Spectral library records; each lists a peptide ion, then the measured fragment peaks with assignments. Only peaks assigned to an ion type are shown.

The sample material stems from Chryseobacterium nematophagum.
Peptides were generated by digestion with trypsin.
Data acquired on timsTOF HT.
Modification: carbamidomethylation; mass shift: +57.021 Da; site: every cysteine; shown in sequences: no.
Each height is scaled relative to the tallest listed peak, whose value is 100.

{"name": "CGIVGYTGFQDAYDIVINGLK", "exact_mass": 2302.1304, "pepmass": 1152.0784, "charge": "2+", "peak_mz": [650.297, 544.345, 751.346, 402.217, 1143.078, 643.422, 622.298, 1873.937, 430.212, 987.500, 955.434, 431.266, 1083.490, 317.218, 987.002, 978.503, 1034.589, 331.146, 1202.639, 487.240, 756.485, 733.331, 303.154], "int": [100, 70, 69, 38, 38, 36, 32, 31, 30, 28, 27, 25, 23, 18, 17, 17, 16, 16, 13, 12, 11, 11, 9], "ann": ["b6", "y5", "b7", "a4", "precursor-H2O 2+", "y6", "a6", "y17", "b4", "y18 2+ M+1", "b9", "y4", "b10", "y3", "y18 2+", "y18-NH3 2+", "y9", "b3", "y11-H2O", "b5", "y7", "b7-H2O", "a3"]}
How sure: 0.99